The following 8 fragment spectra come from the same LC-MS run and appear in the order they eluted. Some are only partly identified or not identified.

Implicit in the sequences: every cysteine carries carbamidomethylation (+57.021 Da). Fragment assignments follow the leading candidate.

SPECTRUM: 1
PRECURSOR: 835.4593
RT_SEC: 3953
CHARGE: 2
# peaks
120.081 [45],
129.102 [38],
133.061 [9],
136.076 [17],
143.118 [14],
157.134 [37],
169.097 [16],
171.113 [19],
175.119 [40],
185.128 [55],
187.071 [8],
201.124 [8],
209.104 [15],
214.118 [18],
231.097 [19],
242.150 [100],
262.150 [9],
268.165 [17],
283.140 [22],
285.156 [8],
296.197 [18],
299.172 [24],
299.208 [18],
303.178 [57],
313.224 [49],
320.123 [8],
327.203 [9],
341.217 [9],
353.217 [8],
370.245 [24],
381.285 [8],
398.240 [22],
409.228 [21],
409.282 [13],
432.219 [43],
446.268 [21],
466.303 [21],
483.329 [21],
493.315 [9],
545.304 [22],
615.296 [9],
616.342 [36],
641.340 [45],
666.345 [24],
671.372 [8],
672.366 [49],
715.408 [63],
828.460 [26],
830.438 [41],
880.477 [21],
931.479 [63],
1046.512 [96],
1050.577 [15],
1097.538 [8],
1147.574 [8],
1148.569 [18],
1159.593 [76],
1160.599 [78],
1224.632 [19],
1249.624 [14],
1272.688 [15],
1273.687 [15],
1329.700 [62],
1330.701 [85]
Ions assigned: y1 +R (175.119); y2 +Q (303.178); y3 +E (432.219); y4 +I (545.304); y5 +A (616.342); y6 +V (715.408); y7 +D (830.438); y8 +T (931.479); y9 +D (1046.512); y10 +L (1159.593); y11 +L (1272.688); y12 +G (1329.700); b2 +AL (185.128); b3 +G (242.150); b4 +V (341.217); b5 +G (398.240); b6-H2O (493.315); a2 (157.134); a4 (313.224); a5 (370.245); int LG-CO (143.118); int LG (171.113); int GVG (214.118); int LGVG (327.203); y10+i (1160.599); y11+i (1273.687); y12+i (1330.701)
Candidates:
1. ALGVGLLDTDVAIEQR	99%
Modifications: none
From protein: Shikimate kinase (aroK, P9WPY3)
Order taken from the database: A1-L2

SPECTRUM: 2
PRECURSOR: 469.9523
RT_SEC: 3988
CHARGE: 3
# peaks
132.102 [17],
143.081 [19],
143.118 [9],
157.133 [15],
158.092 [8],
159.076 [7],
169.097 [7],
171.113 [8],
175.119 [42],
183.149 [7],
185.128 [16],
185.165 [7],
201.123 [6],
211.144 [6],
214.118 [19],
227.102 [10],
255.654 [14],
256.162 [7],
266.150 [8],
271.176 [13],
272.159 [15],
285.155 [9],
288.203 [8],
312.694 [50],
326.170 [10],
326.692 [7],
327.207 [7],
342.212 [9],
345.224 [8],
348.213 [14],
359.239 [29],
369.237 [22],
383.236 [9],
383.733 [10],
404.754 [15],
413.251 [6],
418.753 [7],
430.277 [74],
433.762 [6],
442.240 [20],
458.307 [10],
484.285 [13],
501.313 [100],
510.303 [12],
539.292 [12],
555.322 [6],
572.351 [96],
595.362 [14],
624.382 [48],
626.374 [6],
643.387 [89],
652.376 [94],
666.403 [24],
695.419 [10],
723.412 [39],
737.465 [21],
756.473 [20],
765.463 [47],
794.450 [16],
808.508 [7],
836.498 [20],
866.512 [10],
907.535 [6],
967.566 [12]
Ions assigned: y1 +R (175.119); y2 +L (288.203); y3 +A (359.239); y4 +A (430.277); y5 +A (501.313); y6 +A (572.351); y7 +A (643.387); y8 +L (756.473); b2 +GL (171.113); b4 +RD (442.240); b5 +P (539.292); b6 +L (652.376); b6(2+) (326.692); b7 +L (765.463); b7(2+) (383.236); b8 +A (836.498); b8(2+) (418.753); b9 +A (907.535); y1-NH3 (158.092); y2-NH3 (271.176); y3-NH3 (342.212); y4-NH3 (413.251); y5-NH3 (484.285); y6-NH3 (555.322); a2 (143.118); a6 (624.382); a7 (737.465); a8 (808.508); int AA (143.081); int LA-CO (157.133); int PL-CO (183.149); int LA (185.128); int PL (211.144); int AAA (214.118); int LAA (256.162); int AAAA (285.155); int DPL (326.170); int LAAA (327.207)
Candidates:
1. GLRDPLLAAAAALR	99%
Modifications: none
From protein: Alpha-1,4-glucan:maltose-1-phosphate maltosyltransferase (glgE, P9WQ17)
Order taken from the database: G1-L2, R3-D4

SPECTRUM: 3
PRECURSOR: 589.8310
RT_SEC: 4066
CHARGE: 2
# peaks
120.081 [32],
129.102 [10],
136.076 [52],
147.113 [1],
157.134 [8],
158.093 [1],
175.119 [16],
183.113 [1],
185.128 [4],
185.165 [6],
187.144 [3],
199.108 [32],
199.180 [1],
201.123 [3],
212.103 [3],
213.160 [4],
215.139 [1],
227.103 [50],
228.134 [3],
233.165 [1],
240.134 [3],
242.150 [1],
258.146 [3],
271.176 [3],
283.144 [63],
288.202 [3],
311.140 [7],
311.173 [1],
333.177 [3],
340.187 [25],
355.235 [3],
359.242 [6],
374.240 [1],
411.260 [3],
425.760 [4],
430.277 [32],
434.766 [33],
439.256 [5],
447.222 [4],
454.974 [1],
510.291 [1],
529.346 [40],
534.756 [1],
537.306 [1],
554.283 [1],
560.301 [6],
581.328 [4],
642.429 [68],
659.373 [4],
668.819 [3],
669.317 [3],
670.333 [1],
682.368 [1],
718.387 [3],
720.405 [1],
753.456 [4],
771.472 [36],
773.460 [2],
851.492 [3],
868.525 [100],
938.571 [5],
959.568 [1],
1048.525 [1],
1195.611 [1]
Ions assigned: y1 +R (175.119); y2 +I (288.202); y3 +A (359.242); y4 +A (430.277); y5 +V (529.346); y6 +L (642.429); y7 +E (771.472); y8 +P (868.525); y8(2+) (434.766); b2 +YF (311.140); y1-NH3 (158.093); y2-NH3 (271.176); y7-H2O (753.456); y8-NH3 (851.492); y8-H2O(2+) (425.760); a2 (283.144); int AI-CO (157.134); int AI (185.128); int LV-CO (185.165); int PE-CO (199.108); int LV (213.160); int PE (227.103); int VAA (242.150); int PEL (340.187); int LVAA (355.235); int PELV (439.256); int PELVA (510.291); int PELVAA (581.328); F immonium (120.081); Y immonium (136.076)
Candidates:
1. YFPELVAAIR	99%
Modifications: none
From protein: DNA ligase C (ligC, L0TDE1)
Order taken from the database: Y1-F2
Probably mixed in: HKPTFAPNVDGGDFVIVINADK (4+, m/z 589.31): y1 (147.113); y3 (333.177); y4 (447.222); y5 (560.301); y6 (659.373); b6 (682.368)

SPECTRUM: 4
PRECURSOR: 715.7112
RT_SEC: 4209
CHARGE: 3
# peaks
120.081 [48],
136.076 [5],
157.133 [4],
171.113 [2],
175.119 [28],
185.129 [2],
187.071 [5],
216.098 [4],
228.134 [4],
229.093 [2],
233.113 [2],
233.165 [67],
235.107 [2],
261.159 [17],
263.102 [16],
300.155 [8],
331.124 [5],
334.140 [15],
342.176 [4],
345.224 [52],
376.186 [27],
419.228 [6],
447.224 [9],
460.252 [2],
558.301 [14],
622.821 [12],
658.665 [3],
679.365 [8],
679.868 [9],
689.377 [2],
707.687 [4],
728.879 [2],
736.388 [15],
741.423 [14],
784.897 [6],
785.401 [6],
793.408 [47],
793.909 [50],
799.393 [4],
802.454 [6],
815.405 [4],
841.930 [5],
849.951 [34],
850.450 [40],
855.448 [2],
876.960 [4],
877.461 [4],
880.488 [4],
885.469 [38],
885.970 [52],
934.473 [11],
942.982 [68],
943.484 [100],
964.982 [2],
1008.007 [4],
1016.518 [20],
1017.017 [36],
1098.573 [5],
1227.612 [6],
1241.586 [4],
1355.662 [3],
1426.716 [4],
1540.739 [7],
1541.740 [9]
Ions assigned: y1 +R (175.119); y3 +AV (345.224); y4 +D (460.252); y7 +PAI (741.423); y10(2+) +SMR (558.301); y11(2+) +E (622.821); y12(2+) +I (679.365); y13(2+) +N (736.388); y14(2+) +N (793.408); y15(2+) +L (849.951); y16(2+) +A (885.469); y17(2+) +D (942.982); y18(2+) +F (1016.518); b2 +IF (261.159); b3 +D (376.186); b4 +A (447.224); y10-NH3 (1098.573); y11-NH3 (1227.612); y14-NH3(2+) (784.897); y16-NH3(2+) (876.960); y17-NH3(2+) (934.473); y18-NH3(2+) (1008.007); a2 (233.165); a4 (419.228); int AL-CO (157.133); int AV (171.113); int AL (185.129); int DA (187.071); int LN (228.134); int NN (229.093); int FD-CO (235.107); int FD (263.102); int DAL (300.155); int FDA (334.140); int LNN (342.176); F immonium (120.081); y12(2+)+i (679.868); y14-NH3(2+)+i (785.401); y14(2+)+i (793.909); y15(2+)+i (850.450); y16-NH3(2+)+i (877.461); y16(2+)+i (885.970); y17(2+)+i (943.484); y18(2+)+i (1017.017)
Candidates:
1. IFDALNNIESMRPAIDAVR	99%
Modifications: none
Order taken from the database: S10-R12, P13-I15, A17-V18

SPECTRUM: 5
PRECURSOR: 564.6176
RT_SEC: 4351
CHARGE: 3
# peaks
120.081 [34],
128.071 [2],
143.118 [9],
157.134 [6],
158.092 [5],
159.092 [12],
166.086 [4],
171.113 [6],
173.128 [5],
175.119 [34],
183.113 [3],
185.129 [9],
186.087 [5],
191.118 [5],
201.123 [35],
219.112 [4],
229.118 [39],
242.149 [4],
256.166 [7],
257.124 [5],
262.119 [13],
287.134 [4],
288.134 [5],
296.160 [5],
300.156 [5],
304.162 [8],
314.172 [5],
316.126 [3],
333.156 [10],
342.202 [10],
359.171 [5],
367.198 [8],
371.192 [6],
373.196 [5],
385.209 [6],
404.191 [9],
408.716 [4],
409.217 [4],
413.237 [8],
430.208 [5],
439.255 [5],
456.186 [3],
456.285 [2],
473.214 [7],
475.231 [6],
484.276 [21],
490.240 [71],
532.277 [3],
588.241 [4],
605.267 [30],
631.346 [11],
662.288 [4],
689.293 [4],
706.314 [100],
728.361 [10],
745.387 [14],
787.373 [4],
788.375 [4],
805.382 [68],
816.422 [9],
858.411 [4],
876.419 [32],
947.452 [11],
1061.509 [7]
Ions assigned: y1 +R (175.119); y2 +E (304.162); y3 +W (490.240); y4 +D (605.267); y5 +T (706.314); y6 +V (805.382); y7 +A (876.419); y8 +A (947.452); y9 +N (1061.509); b2 +VE (229.118); b3 +L (342.202); b4 +A (413.237); b5 +A (484.276); b6 +F (631.346); b7 +N (745.387); b8 +A (816.422); y1-NH3 (158.092); y2-NH3 (287.134); y3-NH3 (473.214); y4-NH3 (588.241); y5-NH3 (689.293); y6-H2O (787.373); y7-H2O (858.411); b7-NH3 (728.361); a2 (201.123); a5 (456.285); int AV-CO (143.118); int LA-CO (157.134); int AV (171.113); int LA (185.129); int NA (186.087); int AF-CO (191.118); int AF (219.112); int AAV (242.149); int LAA (256.166); int NAA (257.124); int FN (262.119); int WE-CO (288.134); int ELA-H2O (296.160); int ELA (314.172); int WE (316.126); int AFN (333.156); int ELAA (385.209); int AAFN (404.191); F immonium (120.081); W immonium (159.092)
Candidates:
1. VELAAFNAAVTDWER	99%
Modifications: none
From protein: Glutamine synthetase (glnA4, A0A045IFV7)
Order taken from the database: V1-E2

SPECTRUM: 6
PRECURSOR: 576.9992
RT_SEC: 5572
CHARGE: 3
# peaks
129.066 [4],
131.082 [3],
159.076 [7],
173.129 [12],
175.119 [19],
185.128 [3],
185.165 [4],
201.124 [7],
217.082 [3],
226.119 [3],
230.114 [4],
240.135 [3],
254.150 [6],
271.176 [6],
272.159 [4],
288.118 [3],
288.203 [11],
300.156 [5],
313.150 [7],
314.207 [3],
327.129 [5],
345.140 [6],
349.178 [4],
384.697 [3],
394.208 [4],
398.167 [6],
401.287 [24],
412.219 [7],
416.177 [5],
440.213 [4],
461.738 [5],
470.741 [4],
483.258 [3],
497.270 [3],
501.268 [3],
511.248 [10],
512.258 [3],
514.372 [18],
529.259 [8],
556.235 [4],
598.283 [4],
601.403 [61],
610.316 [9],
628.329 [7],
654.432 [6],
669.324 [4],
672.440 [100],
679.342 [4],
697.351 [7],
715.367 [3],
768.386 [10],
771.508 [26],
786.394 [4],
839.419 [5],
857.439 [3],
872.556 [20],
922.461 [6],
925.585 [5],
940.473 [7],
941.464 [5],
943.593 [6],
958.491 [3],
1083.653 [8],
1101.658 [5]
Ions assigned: y1 +R (175.119); y2 +L (288.203); y3 +I (401.287); y4 +L (514.372); y5 +S (601.403); y6 +A (672.440); y7 +V (771.508); y8 +T (872.556); y9 +A (943.593); y11 +SA (1101.658); b2 +AG (129.066); b3 +T (230.114); b4 +D (345.140); b5 +A (416.177); b6 +L (529.259); b7 +V (628.329); b8 +S (715.367); b9 +A (786.394); b10 +A (857.439); b11 +T (958.491); y2-NH3 (271.176); y6-H2O (654.432); y9-H2O (925.585); y11-H2O (1083.653); b4-H2O (327.129); b5-H2O (398.167); b6-H2O (511.248); b7-H2O (610.316); b8-H2O (697.351); b9-H2O (768.386); b10-H2O (839.419); b11-H2O (940.473); a6 (501.268); int GT-CO (131.082); int GT (159.076); int TV-CO (173.129); int AL (185.128); int TV (201.124); int TD (217.082); int ATV-H2O (254.150); int ATV (272.159); int TDA (288.118); int DAL (300.156); int SLI (314.207); b6-H2O+i (512.258); b11-H2O+i (941.464)
Candidates:
1. AGTDALVSAATVASLILR	99%
Modifications: none
From protein: Manganese-exporting P-type ATPase (ctpC, P9WPT5)
Order taken from the database: A1-G2

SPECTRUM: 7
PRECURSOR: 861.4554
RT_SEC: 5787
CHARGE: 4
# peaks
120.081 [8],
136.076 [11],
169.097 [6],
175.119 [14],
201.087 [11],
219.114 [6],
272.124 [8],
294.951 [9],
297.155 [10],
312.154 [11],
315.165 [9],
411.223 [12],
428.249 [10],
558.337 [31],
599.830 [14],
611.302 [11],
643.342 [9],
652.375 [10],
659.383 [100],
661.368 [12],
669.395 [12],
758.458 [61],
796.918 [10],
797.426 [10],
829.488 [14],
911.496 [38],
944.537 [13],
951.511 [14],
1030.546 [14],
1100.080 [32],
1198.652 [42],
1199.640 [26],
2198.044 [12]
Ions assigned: y1 +R (175.119); y5 (558.337); y6 +T (659.383); y7 +V (758.458); y8 +A (829.488); y12 (1198.652); y12(2+) (599.830); y13(2+) +S (643.342); b3 +LNS (315.165); b4 +L (428.249); b6 +LQ (669.395); b9 +GGQ (911.496); b3-H2O (297.155); b4-NH3 (411.223); int PA (169.097); int AE (201.087); int FA (219.114); int AEA (272.124); int PVD (312.154); int PVDVAE (611.302); F immonium (120.081); Y immonium (136.076); y12+i (1199.640)
Candidates:
1. LNSLLQGGQPVDVAEAIAYFASPASNAVTGNVIR	90%
Modifications: none
From protein: 3-oxoacyl-[acyl-carrier-protein] reductase [NADH] (fabG4, I6Y778)
Order taken from the database: L1-S3, L5-Q6, G7-Q9, P10-A21, P23-N26, G30-I33

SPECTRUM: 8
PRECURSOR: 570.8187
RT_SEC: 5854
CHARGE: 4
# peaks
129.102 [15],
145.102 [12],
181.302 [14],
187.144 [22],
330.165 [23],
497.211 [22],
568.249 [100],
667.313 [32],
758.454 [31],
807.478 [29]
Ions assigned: y15(2+) (807.478); b5 (497.211); b6 +A (568.249); b7 +V (667.313); y1-H2O (129.102); int TLD (330.165)
Candidates:
1. HSGTNAVLTLDIAGKEQLALTK	60%
2. none of these	40%

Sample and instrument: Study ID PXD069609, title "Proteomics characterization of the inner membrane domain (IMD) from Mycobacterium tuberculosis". Species sampled: Mycobacterium tuberculosis TBR27. Membrane domains of Mycobacterium tuberculosis were separated by sucrose density gradient into the inner membrane domain (IMD) and the conventional plasma membrane-cell wall fraction (PM-CW). Proteomes were compared in biological triplicates. A separate IP experiment used PyrD-HA to purify IMD vesicles, with wild-type as negative control. The sample: material: inner membrane domain fraction; medium: Middlebrook 7H9 with OADC. Proteins were digested with trypsin. Measured on Q Exactive.